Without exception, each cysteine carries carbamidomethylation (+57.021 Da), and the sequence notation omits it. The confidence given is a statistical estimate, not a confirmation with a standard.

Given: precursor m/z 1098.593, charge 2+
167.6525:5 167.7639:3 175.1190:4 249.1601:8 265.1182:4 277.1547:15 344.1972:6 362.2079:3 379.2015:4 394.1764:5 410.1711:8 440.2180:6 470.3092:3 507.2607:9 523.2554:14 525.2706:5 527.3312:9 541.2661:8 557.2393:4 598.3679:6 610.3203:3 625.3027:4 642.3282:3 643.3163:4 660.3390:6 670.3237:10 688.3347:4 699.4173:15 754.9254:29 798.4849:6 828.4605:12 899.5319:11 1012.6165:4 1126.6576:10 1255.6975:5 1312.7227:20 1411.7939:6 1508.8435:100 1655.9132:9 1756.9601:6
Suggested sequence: LYYTFPVGENLTVTAGPVVR - confident
Formula: C103H158N24O29
Monoisotopic mass: 2195.1627 Da
Bonds covered: 16 of 19
Interpreted peaks: 1508.84 -> y15, 754.93 -> y15²⁺, 1312.72 -> y13, 277.15 -> b2, 699.42 -> y7, 523.26 -> b4-H2O, 828.46 -> y16²⁺, 899.53 -> y9, 670.32 -> b5-H2O, 1126.66 -> y11, 1655.91 -> y16, 527.33 -> y5, 249.16 -> a2, 541.27 -> b4, 440.22 -> b3, 344.20 -> internal-FPV, 1411.79 -> y14, 798.48 -> y8, 598.37 -> y6, 1756.96 -> y17, 660.34 -> a5, 1255.70 -> y12, 688.33 -> b5, 1012.62 -> y10, 175.12 -> y1, 265.12 -> internal-YT, 470.31 -> y4, 610.32 -> internal-PVGENL

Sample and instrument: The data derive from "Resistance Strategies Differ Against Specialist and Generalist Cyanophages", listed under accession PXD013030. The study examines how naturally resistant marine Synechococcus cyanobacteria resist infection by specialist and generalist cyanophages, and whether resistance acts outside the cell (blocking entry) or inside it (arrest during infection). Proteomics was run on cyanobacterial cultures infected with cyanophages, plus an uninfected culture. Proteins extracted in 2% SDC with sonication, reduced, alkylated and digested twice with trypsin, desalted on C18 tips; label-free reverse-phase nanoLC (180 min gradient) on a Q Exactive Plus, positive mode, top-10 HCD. Sample details: organism: Synechococcus; treatment: cyanophage infection. Digestion of the proteins employed trypsin. Fragmentation was done with HCD.